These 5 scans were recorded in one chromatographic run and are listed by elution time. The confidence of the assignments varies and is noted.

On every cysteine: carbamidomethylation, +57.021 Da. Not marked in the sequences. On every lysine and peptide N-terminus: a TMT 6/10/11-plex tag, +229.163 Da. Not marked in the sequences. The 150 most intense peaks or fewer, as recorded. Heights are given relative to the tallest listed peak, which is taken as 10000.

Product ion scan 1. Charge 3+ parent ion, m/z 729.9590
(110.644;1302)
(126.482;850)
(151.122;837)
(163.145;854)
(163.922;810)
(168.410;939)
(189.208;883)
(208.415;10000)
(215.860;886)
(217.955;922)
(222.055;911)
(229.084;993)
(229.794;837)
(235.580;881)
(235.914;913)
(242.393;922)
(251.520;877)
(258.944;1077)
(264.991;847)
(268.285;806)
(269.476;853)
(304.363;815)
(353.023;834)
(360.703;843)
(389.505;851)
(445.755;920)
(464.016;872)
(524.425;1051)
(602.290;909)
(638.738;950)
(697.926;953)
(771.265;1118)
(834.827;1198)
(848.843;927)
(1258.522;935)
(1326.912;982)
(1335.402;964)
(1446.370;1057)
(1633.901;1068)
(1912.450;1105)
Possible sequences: no confident match

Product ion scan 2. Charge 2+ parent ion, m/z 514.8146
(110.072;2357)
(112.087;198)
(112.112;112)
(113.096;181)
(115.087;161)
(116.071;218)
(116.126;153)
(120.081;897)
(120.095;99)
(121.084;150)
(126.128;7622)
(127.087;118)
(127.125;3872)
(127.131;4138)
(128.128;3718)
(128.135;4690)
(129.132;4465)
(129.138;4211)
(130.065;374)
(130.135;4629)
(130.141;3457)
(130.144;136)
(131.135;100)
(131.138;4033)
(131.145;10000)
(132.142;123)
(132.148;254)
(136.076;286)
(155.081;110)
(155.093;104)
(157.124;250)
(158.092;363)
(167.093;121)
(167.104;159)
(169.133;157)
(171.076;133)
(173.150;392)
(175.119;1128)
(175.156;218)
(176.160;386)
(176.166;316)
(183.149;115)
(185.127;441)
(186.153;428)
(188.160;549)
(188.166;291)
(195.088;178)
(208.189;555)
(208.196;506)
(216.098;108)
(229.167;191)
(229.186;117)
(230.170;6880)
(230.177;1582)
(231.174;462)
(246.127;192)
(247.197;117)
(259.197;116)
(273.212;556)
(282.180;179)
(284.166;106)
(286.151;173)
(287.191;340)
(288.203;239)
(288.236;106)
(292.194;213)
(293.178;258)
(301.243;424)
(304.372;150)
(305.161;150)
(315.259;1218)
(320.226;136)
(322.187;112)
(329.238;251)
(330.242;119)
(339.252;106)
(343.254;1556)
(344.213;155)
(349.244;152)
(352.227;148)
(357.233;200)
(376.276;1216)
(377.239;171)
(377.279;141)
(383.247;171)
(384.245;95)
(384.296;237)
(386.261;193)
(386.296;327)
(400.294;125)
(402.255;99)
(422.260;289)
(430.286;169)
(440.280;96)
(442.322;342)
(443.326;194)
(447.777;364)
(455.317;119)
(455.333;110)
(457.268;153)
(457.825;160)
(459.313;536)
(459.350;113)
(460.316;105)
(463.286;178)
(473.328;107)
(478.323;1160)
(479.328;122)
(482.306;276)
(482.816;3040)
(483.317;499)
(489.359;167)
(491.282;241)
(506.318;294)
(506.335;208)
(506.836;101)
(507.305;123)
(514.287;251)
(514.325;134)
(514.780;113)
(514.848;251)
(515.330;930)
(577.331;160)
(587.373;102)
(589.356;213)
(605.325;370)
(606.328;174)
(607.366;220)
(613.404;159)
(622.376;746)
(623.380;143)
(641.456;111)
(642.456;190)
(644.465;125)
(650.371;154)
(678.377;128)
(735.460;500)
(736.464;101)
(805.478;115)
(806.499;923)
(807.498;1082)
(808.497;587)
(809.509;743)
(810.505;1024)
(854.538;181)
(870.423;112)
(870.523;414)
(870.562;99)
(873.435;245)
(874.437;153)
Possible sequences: unknown

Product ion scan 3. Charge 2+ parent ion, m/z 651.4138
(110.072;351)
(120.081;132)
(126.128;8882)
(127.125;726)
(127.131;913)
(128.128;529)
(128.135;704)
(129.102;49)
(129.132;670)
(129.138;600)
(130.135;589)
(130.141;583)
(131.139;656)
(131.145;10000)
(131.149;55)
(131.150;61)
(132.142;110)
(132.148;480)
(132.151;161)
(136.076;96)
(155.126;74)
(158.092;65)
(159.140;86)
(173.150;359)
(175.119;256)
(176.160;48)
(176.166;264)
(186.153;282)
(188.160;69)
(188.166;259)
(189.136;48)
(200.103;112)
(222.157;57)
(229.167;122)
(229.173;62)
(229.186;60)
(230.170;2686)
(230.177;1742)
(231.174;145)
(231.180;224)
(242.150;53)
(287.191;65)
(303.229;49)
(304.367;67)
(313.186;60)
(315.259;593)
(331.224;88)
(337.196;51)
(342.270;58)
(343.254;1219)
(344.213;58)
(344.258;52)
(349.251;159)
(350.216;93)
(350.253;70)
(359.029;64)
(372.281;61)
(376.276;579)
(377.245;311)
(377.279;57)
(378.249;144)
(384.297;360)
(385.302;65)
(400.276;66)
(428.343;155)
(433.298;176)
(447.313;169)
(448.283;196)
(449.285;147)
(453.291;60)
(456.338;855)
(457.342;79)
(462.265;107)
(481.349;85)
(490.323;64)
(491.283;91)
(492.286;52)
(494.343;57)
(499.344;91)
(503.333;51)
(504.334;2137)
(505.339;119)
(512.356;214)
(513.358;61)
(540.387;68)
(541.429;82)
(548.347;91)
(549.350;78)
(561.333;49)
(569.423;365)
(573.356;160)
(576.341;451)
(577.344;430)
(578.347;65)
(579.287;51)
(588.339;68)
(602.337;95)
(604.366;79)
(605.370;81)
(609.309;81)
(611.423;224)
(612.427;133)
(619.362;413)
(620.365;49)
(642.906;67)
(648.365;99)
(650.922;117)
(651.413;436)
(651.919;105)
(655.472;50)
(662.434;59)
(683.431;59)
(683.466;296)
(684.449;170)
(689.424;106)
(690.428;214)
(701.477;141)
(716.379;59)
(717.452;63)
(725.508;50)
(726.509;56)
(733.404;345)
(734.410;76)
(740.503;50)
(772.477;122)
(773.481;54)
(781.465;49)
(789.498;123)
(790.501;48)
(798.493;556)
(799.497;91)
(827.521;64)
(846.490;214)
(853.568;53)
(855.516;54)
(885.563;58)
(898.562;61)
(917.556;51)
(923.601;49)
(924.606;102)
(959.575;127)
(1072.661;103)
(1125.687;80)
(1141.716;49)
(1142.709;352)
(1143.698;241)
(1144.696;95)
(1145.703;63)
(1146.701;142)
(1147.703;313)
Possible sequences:
* LLLENNK, fairly high
Calculated monoisotopic mass: 1300.8120 Da
Precursor mass error: +0.8 ppm
Fragment matches: y1 at 376.276 | y2 at 490.323 | y3 at 604.366 | y4 at 733.404 | y5 at 846.490 | y6 at 959.575 | b1 at 343.254 | b2 at 456.338 | b3 at 569.423 | y4-NH3 at 716.379 | a1 at 315.259 | a2 at 428.343 | a3 at 541.429 | prec-NH3^2 at 642.906 | prec^2 at 651.413 | cleaved tag at 230.170 | reporter ion at 126.128 | reporter ion at 127.125 | reporter ion at 127.131 | reporter ion at 128.128 | reporter ion at 128.135 | reporter ion at 129.132 | reporter ion at 129.138 | reporter ion at 130.135 | reporter ion at 130.141 | reporter ion at 131.139 | reporter ion at 131.145 | reporter ion at 131.149 | reporter ion at 131.150 | cleaved tag iso1 at 231.174 | b1 iso1 at 344.258 | y1 iso1 at 377.279 | b2 iso1 at 457.342 | prec^2 iso1 at 651.919 | y4 iso1 at 734.410

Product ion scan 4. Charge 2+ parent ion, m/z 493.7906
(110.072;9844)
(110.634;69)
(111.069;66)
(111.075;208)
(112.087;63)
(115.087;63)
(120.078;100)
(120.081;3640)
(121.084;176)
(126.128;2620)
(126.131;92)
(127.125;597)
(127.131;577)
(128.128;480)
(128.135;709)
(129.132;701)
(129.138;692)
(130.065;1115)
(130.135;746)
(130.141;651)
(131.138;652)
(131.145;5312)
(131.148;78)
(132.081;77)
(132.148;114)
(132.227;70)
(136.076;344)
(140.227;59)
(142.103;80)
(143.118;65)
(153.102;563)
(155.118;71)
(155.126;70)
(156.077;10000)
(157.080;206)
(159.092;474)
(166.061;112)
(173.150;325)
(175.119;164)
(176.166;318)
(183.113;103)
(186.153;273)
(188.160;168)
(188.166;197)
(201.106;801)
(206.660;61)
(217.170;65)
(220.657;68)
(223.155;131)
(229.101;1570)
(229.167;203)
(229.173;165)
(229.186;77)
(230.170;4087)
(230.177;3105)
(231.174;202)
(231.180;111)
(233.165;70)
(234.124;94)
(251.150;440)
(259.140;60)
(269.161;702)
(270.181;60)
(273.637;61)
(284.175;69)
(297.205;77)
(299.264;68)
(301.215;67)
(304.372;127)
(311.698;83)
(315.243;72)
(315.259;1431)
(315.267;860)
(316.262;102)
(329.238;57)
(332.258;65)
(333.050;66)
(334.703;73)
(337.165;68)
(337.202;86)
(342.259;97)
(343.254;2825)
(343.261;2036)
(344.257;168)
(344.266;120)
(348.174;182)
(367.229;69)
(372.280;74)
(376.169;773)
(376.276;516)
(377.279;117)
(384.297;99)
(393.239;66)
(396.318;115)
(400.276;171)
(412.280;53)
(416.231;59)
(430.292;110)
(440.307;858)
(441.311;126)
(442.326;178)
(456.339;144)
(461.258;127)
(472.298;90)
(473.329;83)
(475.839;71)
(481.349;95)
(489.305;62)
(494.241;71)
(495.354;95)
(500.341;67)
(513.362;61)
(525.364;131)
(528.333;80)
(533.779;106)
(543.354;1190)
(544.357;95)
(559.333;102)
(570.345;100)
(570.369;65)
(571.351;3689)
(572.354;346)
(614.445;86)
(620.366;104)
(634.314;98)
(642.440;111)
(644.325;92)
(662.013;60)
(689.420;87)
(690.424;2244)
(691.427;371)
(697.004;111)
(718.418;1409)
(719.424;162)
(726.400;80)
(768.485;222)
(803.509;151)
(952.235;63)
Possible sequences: none found

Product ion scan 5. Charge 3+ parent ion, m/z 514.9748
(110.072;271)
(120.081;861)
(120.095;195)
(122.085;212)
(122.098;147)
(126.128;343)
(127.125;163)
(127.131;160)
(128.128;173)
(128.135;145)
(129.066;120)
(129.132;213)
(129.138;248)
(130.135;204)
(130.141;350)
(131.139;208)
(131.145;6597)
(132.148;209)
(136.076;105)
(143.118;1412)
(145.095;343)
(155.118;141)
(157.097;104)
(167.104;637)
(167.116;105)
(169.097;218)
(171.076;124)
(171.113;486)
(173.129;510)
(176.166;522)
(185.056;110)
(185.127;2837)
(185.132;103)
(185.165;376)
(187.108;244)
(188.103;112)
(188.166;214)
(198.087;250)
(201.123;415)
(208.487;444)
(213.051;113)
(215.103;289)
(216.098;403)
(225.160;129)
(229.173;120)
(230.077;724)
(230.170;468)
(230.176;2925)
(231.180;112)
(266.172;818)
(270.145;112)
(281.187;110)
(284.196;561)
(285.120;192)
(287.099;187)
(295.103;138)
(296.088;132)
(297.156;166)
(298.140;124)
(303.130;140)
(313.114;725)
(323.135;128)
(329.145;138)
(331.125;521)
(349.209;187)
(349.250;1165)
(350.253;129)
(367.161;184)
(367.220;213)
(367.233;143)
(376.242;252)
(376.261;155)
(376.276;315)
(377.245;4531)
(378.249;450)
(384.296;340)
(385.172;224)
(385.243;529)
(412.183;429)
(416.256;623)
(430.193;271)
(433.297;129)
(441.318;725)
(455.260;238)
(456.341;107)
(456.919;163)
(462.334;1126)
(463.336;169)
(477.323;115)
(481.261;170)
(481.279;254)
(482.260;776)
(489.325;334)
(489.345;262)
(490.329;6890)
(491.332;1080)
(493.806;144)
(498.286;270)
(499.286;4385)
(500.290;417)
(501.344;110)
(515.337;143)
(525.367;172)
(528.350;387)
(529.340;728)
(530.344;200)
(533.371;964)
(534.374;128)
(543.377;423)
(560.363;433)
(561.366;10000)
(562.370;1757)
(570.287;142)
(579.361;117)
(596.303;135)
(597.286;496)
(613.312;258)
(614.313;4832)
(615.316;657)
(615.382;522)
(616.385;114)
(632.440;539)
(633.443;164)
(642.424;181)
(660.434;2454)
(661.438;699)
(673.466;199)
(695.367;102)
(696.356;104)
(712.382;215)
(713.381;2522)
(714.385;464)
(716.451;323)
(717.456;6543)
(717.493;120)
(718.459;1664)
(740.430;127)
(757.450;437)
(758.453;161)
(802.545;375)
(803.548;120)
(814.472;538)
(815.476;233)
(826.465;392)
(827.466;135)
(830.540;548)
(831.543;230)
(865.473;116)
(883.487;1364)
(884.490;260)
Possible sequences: unknown

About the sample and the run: Taxon: Homo sapiens. Sample conditions: run type: fraction series; material: cells; fraction: 7. The digestion used trypsin. Acquisition: HCD on Q Exactive HF.